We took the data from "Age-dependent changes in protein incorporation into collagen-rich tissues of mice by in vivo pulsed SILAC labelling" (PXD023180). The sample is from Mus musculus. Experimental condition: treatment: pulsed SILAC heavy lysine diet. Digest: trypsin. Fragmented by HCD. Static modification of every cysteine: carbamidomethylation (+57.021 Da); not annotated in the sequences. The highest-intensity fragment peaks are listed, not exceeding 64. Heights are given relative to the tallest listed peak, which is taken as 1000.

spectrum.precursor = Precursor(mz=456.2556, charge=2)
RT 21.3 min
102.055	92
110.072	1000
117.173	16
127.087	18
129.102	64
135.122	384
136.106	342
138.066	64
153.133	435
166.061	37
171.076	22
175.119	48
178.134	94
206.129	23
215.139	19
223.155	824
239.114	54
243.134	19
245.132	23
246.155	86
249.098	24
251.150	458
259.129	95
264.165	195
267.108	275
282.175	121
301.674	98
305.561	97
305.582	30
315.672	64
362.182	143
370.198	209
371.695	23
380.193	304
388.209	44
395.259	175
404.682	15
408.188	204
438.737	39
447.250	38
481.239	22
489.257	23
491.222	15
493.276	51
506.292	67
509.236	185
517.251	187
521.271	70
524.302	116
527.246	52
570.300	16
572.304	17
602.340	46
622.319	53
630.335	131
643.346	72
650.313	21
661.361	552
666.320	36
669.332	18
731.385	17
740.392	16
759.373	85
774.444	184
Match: HIHELEK[Label:13C(6)]
Conf.: 99%
Mods: a heavy SILAC label on K7 | Elemental formula: C34[13C]6H64N12O12 | Error: -0.2 ppm | Bonds covered: 6 of 6 | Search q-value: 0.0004
Matched peaks: 153.13 (y1) | 282.18 (y2) | 395.26 (y3) | 524.30 (y4) | 661.36 (y5) | 774.44 (y6) | 251.15 (b2) | 388.21 (b3) | 517.25 (b4) | 259.13 (b4 2+) | 630.34 (b5) | 315.67 (b5 2+) | 759.37 (b6) | 380.19 (b6 2+) | 135.12 (y1-H2O) | 136.11 (y1-NH3) | 264.17 (y2-H2O) | 506.29 (y4-H2O) | 643.35 (y5-H2O) | 370.20 (b3-H2O) | 223.16 (a2) | 489.26 (a4) | 602.34 (a5) | 731.39 (a6) | 447.25 (precursor-H2O 2+) | 215.14 (int. EL-CO) | 239.11 (int. HE-CO) | 243.13 (int. EL) | 249.10 (int. HE-H2O) | 267.11 (int. HE) | 493.28 (int. IHEL) | 509.24 (int. HELE) | 102.06 (imm. E) | 110.07 (imm. H)